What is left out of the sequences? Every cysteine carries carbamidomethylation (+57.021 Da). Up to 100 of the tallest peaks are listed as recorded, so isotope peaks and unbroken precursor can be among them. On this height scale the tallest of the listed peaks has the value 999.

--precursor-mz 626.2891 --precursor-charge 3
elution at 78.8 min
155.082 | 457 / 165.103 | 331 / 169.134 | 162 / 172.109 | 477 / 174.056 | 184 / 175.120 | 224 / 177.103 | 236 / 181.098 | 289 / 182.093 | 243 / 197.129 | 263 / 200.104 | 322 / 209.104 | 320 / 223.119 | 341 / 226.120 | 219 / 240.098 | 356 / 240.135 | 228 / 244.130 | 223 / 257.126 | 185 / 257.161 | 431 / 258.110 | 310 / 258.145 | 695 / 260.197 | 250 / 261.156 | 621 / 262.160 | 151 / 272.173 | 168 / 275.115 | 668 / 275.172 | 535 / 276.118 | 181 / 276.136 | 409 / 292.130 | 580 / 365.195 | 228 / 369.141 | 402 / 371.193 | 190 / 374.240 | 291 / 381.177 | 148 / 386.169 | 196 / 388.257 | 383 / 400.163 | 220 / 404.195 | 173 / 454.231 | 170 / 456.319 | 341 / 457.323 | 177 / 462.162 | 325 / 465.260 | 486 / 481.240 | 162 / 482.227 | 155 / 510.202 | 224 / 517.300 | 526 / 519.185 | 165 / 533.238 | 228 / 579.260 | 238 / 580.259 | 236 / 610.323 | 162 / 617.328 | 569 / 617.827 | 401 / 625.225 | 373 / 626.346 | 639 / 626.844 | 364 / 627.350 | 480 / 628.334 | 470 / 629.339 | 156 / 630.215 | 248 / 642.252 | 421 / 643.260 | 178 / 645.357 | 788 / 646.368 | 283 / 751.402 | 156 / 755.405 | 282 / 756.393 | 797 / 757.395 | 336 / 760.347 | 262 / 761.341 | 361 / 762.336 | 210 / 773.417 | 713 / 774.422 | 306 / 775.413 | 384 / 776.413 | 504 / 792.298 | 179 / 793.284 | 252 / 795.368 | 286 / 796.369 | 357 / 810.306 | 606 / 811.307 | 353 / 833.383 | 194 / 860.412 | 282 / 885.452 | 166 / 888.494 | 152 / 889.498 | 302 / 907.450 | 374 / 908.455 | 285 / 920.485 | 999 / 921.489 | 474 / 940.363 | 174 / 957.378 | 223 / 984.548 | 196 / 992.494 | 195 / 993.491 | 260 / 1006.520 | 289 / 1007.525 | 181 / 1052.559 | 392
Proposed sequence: YQW[Dioxidation]DQGFFQQEIQK (90%)
Modifications: dioxidation on W3; Calculated mass: 1875.8428 Da; Mass error: +1.4 ppm; Explained intensity: 35%; Bond coverage: 9 of 13; Observed mass: 1875.845 Da; Stretches of unproven order: Y1-Q2, D4-G6, Q13-K14
Peak annotations: 275.172 [y2 +QK] | 388.257 [y3 +I] | 517.300 [y4 +E] | 645.357 [y5 +Q] | 773.417 [y6 +Q] | 920.485 [y7 +F] | 292.130 [b2 +YQ] | 510.202 [b3 +W[Dioxidation]] | 810.306 [b6 +DQG] | 957.378 [b7 +F] | 257.161 [y2-H2O] | 258.145 [y2-NH3] | 628.334 [y5-NH3] | 755.405 [y6-H2O] | 756.393 [y6-NH3] | 792.298 [b6-H2O] | 793.284 [b6-NH3] | 371.193 [int. QEI] | 386.169 [int. QQE] | 404.195 [int. FQQ] | 462.162 [int. QW[Dioxidation]D] | 519.185 [int. W[Dioxidation]DQG] | 533.238 [int. FQQE] | 629.339 [y5-NH3 isotope] | 757.395 [y6-NH3 isotope] | 774.422 [y6 isotope] | 811.307 [b6 isotope] | 921.489 [y7 isotope]

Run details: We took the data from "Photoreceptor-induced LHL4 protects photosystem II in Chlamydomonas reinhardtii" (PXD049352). The sample material stems from Chlamydomonas reinhardtii. Mildly lysed cells crosslinked with DMTMM, thylakoids purified and separated by BN-PAGE; LHL4 bands excised, re-crosslinked, in-gel digested; 180 min LC gradient, Orbitrap Exploris 480, stepped HCD, charge 3-8. Proteins were cut into peptides with trypsin. Spectrometer: Orbitrap Exploris 480.